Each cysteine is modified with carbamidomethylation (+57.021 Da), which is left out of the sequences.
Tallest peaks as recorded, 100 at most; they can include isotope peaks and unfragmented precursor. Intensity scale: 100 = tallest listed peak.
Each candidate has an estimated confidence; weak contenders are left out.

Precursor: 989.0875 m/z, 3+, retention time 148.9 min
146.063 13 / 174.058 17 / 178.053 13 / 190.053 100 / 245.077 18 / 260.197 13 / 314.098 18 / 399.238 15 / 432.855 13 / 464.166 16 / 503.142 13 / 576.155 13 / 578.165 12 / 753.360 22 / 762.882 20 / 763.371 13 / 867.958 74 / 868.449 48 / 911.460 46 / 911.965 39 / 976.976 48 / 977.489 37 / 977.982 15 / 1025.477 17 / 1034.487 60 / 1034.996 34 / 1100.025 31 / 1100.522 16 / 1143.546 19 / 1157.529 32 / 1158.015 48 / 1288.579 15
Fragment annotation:
  260.197 y2
  753.360 y6
  1143.546 y9
  762.882 y12(2+)
  867.958 y14(2+)
  911.460 y15(2+)
  976.976 y16(2+)
  1034.487 y17(2+)
  1100.025 y18(2+)
  1157.529 y19(2+)
  190.053 b1
  1025.477 y17-18(2+)
  503.142 b4-18
  245.077 int. ED
  763.371 int. PQNYLF
  911.965 y15(2+) isotope
  1034.996 y17(2+) isotope
  1100.522 y18(2+) isotope
Likeliest peptide: (ac)-M(ox)EDSMDMDMSPLRPQNYLFGCELK
How sure: 70%
Alternatives: (ac)-MEDSM(ox)DMDMSPLRPQNYLFGCELK [20%]
Positional isomers that this scan does not fully resolve.

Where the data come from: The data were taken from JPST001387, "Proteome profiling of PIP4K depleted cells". The sample is from Homo sapiens. The sample: strain: U2OS; material: cells. The proteins had been digested by trypsin. Measurements were performed with Q Exactive as the instrument.